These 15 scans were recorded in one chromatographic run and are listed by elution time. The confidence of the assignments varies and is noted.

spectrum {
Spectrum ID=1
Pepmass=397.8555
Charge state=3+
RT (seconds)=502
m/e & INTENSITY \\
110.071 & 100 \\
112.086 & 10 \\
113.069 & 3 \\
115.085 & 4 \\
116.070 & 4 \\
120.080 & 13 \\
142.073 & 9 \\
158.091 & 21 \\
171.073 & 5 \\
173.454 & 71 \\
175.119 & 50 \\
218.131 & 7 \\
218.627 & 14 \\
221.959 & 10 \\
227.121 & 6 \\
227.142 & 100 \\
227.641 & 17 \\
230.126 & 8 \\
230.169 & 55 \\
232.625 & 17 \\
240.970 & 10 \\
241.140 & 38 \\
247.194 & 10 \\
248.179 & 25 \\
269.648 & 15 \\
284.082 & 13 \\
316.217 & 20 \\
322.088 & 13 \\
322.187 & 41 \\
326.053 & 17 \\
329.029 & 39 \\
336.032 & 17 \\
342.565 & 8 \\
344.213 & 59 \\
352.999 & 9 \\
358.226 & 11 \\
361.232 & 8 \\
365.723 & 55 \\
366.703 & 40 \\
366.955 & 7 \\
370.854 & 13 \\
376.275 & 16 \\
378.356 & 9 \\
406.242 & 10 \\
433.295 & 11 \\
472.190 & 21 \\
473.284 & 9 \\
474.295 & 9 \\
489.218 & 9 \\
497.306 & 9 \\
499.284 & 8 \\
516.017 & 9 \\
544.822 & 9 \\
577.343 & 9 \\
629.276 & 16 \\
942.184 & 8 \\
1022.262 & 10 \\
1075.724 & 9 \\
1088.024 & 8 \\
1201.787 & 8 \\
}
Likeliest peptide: no confident match

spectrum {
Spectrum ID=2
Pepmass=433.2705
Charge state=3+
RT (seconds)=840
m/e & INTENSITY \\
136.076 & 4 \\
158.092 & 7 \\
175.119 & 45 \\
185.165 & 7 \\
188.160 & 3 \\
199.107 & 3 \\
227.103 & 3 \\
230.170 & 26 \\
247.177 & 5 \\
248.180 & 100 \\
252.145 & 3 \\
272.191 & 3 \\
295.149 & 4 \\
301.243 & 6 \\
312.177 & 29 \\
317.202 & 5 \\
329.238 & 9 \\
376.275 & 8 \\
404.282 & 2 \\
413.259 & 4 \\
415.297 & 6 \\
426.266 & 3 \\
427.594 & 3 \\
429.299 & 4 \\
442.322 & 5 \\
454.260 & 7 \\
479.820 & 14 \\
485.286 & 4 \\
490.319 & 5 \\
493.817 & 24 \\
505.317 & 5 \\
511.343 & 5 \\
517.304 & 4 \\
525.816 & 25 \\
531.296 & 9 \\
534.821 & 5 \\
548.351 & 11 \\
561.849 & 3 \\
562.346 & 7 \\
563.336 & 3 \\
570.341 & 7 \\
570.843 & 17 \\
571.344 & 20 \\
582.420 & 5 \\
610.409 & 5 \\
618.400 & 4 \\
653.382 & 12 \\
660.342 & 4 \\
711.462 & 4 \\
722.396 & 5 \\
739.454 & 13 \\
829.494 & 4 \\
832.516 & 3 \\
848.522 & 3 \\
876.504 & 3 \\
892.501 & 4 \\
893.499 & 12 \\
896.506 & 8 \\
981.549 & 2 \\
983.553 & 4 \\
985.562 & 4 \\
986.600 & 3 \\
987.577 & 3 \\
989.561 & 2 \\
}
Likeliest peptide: not identified

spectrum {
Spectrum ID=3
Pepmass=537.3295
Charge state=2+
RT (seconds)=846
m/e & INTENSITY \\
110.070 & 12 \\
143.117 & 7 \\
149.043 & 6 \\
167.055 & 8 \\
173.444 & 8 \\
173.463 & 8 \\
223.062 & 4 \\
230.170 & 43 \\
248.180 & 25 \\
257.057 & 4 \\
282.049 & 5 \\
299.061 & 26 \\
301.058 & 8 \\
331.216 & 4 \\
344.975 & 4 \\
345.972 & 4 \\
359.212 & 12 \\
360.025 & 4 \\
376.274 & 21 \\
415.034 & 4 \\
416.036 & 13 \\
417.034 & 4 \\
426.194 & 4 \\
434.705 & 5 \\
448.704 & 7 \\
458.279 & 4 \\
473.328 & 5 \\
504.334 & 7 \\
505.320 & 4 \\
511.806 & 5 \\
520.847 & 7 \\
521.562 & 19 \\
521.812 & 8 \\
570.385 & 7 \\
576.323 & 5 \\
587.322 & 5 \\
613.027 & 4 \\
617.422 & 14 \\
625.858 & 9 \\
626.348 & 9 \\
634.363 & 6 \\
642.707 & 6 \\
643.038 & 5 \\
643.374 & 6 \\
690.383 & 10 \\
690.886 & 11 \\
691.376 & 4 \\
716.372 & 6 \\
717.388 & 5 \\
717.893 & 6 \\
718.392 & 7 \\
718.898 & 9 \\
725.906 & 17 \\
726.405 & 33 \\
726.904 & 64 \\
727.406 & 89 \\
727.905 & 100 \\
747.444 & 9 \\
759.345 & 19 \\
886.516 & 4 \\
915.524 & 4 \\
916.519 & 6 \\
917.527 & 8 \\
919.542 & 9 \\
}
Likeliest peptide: no peptide assigned

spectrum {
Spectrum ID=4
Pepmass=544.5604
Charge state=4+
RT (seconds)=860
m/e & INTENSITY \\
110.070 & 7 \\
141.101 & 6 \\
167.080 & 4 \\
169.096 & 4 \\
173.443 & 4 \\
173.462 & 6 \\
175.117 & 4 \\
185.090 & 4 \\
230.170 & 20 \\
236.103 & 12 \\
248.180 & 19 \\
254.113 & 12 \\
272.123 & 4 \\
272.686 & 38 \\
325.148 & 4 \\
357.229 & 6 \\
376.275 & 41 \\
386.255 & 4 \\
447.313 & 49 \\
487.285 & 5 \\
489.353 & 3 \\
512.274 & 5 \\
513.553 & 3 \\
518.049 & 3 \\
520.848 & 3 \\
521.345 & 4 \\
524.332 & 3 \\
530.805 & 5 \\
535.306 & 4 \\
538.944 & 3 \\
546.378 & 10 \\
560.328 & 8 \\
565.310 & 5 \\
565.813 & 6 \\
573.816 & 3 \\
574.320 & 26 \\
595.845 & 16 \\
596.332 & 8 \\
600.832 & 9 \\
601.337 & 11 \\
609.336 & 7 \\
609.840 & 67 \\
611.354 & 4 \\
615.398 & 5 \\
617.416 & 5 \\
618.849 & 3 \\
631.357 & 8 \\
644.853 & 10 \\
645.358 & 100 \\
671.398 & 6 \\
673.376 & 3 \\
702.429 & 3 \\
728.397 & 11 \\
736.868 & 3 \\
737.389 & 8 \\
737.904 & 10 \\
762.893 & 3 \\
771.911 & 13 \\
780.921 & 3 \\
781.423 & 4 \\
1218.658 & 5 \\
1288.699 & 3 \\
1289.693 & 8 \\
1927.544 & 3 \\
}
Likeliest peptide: no reliable match

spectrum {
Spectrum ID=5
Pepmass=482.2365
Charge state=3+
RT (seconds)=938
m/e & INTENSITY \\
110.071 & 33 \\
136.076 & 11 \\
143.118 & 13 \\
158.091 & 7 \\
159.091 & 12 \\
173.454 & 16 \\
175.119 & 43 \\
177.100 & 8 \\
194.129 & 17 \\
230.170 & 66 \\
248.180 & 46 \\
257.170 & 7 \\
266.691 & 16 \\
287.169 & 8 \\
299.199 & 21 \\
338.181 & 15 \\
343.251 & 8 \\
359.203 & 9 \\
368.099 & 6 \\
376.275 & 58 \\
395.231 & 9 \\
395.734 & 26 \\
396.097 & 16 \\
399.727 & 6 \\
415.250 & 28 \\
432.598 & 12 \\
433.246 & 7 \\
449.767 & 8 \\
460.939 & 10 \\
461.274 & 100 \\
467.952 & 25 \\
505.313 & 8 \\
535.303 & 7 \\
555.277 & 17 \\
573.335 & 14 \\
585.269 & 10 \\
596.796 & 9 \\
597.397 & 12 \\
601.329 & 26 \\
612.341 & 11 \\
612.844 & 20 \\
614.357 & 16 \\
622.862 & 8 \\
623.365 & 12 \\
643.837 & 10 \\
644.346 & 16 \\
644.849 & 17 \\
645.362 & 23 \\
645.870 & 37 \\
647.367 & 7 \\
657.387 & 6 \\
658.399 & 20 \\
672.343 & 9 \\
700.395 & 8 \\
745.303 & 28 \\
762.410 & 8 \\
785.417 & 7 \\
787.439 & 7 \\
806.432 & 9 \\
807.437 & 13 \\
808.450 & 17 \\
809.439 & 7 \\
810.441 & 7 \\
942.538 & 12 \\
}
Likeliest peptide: [+229.1629]-ANWVC[+57.0215]GHSER (70%)
Peak annotations: 110.071: Imm-H, 158.091: y1-NH3, 159.091: Imm-W, 175.119: y1, 230.170: cleaved tag, 415.250: b2, 573.335: a3, 585.269: y5, 601.329: b3, 700.395: b4, 745.303: y6

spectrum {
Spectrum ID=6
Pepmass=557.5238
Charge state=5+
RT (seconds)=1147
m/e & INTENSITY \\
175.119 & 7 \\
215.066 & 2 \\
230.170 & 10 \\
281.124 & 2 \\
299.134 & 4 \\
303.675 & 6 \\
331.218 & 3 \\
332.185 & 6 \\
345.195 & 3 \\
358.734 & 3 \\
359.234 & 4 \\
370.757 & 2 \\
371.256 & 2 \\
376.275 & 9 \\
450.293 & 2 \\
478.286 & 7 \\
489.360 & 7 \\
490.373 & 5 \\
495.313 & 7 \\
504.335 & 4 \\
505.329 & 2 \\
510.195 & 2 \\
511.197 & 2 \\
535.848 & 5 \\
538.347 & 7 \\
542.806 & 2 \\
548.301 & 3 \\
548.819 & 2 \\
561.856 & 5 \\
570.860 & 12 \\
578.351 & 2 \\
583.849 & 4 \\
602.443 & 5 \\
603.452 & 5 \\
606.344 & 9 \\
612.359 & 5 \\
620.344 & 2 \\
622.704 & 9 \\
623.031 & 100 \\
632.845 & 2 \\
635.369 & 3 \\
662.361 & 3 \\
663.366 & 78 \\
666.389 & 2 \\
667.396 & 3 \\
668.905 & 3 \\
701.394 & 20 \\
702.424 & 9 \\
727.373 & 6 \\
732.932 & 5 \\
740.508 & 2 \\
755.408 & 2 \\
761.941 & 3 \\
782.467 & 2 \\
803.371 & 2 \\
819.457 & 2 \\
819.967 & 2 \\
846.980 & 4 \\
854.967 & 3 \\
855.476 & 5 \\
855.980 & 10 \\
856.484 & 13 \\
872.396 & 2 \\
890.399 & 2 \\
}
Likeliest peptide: unidentified

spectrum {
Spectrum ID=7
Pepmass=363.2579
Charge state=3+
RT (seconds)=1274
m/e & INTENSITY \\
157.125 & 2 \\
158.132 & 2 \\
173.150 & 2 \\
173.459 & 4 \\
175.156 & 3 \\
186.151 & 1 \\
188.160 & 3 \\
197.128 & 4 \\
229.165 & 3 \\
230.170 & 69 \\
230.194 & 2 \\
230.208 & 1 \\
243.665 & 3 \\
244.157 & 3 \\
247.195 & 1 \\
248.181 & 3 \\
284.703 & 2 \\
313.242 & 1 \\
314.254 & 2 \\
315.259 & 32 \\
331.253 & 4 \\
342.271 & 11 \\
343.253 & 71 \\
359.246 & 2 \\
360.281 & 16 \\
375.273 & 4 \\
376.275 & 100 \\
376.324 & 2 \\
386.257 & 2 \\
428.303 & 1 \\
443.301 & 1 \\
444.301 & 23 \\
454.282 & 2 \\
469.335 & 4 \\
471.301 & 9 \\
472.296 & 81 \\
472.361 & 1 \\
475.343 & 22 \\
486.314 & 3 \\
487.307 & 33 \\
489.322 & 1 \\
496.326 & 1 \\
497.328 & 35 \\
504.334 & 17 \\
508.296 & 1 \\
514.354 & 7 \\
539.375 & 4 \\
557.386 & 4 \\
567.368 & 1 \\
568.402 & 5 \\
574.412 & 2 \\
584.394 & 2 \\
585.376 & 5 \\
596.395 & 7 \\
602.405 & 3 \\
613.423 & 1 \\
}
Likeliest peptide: unknown

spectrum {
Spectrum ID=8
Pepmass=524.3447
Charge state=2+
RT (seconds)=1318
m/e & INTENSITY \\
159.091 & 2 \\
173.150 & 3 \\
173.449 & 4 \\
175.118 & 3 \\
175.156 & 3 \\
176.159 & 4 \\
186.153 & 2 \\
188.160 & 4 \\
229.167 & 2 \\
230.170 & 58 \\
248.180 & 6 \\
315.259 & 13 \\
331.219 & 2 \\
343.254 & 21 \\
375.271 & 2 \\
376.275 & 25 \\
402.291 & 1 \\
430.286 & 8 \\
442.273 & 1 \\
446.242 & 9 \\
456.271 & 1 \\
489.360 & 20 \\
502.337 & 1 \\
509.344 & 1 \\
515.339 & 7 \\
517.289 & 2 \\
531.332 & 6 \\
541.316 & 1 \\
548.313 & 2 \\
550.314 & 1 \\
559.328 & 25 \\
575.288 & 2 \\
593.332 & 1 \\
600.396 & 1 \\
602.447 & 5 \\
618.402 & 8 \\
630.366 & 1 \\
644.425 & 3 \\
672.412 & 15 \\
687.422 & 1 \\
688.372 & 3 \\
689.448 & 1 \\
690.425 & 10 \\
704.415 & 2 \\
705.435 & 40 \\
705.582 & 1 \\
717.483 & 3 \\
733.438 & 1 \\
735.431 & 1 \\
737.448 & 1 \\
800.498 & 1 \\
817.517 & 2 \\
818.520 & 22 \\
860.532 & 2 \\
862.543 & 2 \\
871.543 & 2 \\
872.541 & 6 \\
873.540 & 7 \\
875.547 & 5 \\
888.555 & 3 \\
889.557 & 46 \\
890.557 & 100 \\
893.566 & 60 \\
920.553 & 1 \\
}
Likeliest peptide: no peptide assigned

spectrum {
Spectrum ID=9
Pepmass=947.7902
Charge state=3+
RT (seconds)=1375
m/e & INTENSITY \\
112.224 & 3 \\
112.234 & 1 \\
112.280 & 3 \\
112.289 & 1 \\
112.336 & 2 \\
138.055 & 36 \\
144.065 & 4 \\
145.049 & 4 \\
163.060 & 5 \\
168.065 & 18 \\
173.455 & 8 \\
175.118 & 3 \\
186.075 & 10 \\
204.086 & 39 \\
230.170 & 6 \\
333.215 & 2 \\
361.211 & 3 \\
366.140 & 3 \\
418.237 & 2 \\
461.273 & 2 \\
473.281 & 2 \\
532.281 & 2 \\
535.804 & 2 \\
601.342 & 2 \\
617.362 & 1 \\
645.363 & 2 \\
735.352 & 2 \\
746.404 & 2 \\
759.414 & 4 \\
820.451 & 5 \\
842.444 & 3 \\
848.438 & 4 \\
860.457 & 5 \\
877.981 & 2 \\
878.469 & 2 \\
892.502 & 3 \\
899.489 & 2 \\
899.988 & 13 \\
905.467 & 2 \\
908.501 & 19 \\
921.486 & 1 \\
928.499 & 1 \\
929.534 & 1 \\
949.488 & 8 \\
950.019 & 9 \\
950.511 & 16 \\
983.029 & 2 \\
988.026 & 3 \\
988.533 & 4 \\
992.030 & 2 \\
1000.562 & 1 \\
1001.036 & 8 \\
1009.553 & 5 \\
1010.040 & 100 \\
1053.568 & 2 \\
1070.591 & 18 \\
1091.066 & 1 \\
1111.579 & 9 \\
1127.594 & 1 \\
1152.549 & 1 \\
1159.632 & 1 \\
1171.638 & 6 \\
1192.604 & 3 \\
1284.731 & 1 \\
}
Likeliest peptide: no reliable match

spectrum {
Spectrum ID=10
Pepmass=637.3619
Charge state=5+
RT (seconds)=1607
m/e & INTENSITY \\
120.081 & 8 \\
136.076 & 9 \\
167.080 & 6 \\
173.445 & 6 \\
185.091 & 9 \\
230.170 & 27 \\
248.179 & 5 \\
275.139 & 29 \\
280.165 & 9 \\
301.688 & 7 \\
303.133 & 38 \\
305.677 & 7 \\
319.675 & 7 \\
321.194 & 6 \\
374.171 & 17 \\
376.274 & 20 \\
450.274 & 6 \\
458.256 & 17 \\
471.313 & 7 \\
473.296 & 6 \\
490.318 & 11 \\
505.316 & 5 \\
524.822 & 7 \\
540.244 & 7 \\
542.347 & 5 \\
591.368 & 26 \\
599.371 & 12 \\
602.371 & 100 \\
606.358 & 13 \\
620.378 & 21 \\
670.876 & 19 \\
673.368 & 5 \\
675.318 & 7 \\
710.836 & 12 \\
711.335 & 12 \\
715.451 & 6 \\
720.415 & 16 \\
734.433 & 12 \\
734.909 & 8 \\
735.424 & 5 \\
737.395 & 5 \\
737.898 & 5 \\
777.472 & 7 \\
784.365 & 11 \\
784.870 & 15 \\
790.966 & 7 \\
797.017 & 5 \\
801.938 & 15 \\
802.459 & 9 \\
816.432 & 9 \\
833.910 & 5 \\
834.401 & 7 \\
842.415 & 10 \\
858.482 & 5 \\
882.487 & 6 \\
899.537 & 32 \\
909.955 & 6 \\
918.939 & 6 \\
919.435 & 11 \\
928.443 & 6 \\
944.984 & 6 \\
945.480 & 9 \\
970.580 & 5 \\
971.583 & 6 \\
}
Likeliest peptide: [+229.1629]-IQAGPADK[+229.1629]PMIYVEYK[+229.1629]GEEK[+229.1629] (99%)
Peak annotations: 136.076: Imm-Y, 230.170: cleaved tag, 376.274: y1, 471.313: b2, 505.316: y2, 524.822: y5++, 542.347: b3, 599.371: b4, 606.358: y6++, 620.378: b8++, 670.876: y7++, 673.368: y4-H2O, 720.415: y8++, 734.433: b10++, 790.966: b11++, 801.938: y9++, 858.482: y10++, 882.487: b7

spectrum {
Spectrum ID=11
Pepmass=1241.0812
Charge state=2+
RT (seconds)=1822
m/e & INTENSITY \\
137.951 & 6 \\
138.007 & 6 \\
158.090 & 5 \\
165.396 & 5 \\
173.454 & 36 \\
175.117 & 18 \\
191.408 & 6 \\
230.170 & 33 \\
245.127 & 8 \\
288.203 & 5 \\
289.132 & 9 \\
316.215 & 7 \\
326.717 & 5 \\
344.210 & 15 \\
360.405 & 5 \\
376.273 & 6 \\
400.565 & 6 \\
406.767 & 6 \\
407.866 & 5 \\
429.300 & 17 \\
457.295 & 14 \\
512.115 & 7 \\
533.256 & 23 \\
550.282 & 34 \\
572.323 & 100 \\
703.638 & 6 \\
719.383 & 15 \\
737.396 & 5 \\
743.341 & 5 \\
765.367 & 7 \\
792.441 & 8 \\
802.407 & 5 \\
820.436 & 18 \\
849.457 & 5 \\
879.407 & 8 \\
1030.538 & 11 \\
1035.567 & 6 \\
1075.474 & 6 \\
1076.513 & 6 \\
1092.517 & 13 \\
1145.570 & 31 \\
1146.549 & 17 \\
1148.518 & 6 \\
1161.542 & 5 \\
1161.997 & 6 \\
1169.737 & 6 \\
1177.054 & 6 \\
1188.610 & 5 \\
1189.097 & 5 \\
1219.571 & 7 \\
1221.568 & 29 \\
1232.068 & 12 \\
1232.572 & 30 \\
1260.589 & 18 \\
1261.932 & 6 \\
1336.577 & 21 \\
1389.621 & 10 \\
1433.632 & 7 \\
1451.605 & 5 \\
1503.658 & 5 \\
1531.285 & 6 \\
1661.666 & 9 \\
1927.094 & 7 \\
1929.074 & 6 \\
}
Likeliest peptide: no reliable match

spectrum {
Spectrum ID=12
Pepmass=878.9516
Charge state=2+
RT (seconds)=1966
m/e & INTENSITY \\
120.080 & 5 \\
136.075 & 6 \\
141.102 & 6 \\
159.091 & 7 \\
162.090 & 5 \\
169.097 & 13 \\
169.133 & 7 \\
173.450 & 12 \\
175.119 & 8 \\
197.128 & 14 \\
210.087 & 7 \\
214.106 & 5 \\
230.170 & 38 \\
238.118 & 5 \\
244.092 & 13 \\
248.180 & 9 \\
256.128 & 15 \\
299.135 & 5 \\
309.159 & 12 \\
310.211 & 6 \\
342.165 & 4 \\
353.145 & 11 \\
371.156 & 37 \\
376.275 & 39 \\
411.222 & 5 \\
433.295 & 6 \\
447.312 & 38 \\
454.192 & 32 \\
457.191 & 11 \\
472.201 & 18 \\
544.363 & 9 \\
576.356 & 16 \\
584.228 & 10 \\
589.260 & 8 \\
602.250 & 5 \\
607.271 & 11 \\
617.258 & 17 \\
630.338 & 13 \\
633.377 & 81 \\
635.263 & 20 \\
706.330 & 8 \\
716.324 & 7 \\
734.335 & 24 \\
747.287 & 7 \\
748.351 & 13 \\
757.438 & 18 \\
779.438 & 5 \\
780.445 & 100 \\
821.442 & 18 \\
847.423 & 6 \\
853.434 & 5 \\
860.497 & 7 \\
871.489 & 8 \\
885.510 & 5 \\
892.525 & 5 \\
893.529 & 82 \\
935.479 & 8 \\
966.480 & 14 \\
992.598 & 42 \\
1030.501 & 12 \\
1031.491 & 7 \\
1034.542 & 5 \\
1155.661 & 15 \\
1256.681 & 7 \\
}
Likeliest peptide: unassigned

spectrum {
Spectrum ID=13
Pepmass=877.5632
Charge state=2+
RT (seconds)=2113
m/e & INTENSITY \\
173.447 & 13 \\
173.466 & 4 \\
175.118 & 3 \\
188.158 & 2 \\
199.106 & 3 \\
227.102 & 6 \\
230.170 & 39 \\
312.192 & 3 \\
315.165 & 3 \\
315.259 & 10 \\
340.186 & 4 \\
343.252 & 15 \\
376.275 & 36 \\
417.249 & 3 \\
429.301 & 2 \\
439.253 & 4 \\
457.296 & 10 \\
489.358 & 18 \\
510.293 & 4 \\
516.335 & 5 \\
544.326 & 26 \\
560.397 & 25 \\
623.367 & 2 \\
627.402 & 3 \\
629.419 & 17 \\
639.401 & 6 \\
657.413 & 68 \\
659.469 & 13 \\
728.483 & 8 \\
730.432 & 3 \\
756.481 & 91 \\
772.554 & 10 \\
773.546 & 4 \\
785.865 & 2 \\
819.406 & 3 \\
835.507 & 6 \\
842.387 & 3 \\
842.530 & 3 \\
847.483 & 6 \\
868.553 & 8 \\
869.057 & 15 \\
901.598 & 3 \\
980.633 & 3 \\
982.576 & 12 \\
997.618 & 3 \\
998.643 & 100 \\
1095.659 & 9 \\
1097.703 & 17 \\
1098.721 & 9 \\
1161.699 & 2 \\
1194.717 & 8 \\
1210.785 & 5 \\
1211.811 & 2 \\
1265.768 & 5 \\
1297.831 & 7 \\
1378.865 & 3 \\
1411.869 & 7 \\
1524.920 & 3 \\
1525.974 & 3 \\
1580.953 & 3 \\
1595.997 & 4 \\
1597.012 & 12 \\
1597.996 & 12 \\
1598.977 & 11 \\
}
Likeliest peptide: [+229.1629]-LNSLVPEIVALK[+229.1629] (99%)
Peak annotations: 199.106: internal-PE-CO, 227.102: internal-PE, 230.170: cleaved tag, 315.165: internal-NSL, 315.259: a1, 340.186: internal-PEI, 343.252: b1, 376.275: y1, 429.301: a2, 439.253: internal-LVPE, 457.296: b2, 489.358: y2, 510.293: internal-PEIVA, 516.335: a3, 544.326: b3, 560.397: y3, 629.419: a4, 639.401: b4-H2O, 657.413: b4, 659.469: y4, 728.483: a5, 756.481: b5, 772.554: y5, 868.553: prec-H2O++, 869.057: prec-NH3++, 901.598: y6, 980.633: y7-H2O, 982.576: b7, 998.643: y7, 1095.659: b8, 1097.703: y8, 1194.717: b9, 1210.785: y9, 1265.768: b10, 1297.831: y10, 1378.865: b11, 1411.869: y11

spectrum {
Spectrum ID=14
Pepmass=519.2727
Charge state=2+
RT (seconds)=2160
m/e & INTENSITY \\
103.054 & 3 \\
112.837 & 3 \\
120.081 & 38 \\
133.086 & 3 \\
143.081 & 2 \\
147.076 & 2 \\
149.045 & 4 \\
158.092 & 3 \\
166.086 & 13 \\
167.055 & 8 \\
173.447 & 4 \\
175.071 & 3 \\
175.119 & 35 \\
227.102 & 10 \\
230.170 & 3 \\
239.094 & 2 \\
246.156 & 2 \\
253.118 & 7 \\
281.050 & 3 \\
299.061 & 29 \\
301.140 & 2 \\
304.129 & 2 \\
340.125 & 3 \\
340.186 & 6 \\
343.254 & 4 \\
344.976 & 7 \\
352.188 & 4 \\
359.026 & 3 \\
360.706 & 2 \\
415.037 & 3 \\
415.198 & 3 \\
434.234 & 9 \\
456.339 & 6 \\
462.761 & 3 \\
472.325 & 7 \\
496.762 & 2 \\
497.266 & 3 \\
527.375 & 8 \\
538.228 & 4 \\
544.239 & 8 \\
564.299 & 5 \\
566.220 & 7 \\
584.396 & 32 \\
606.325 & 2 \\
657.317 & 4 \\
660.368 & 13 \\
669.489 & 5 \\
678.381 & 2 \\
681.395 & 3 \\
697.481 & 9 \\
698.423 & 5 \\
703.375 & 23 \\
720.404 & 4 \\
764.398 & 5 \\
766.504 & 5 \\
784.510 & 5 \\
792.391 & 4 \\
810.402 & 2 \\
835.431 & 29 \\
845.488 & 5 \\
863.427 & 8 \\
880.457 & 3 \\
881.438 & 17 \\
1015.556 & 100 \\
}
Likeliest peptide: unknown

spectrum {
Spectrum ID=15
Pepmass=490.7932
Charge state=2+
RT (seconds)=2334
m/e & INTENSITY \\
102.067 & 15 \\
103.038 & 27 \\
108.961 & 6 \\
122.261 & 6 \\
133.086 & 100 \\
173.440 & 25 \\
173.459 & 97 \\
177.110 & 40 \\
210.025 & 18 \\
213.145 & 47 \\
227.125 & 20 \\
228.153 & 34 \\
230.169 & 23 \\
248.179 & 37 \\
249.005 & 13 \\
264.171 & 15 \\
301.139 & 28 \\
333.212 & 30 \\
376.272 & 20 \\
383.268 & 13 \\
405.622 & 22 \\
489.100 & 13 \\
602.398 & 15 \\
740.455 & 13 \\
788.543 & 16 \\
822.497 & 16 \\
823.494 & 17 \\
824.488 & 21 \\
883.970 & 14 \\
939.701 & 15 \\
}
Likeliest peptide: no confident match

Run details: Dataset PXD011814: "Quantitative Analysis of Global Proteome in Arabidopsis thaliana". Sample origin: Arabidopsis thaliana. Conditions of this sample: material: seedling. Peptides were generated by digestion with trypsin. Instrument: Q Exactive (fragmentation by HCD).